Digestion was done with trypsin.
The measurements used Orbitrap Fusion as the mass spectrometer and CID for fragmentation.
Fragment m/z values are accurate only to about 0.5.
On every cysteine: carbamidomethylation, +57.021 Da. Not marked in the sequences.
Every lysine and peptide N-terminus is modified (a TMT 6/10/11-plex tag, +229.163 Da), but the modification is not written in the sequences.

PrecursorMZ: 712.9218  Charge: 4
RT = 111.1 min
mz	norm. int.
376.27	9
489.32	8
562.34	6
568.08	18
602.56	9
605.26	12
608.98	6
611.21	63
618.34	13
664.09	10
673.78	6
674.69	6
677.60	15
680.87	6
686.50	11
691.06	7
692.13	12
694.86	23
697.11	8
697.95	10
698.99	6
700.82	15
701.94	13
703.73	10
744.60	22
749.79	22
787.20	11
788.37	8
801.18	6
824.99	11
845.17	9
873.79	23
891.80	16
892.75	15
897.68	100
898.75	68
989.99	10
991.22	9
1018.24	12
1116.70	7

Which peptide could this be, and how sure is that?
SMGLPTSDEQKKQEILK (confident)

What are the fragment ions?
376.27 = y1+, 489.32 = y2+, 602.56 = y3+, 608.98 = y6++, 611.21 = y9+++, 618.34 = b4+, 744.60 = y13+++, 801.18 = y15+++, 845.17 = y16+++

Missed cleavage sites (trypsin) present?
Yes, 2; the enzyme did not cut after K11 and K12.

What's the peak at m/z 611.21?
m/z 611.21 is due to y9+++, that is, the last 9 residues (EQKKQEILK), charge 3+.

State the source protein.
Nuclear migration protein nudC (NUDC, Q9Y266), residues 298 to 314.

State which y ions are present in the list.
y1, y2, y3, y6, y9, y13, y15 and y16.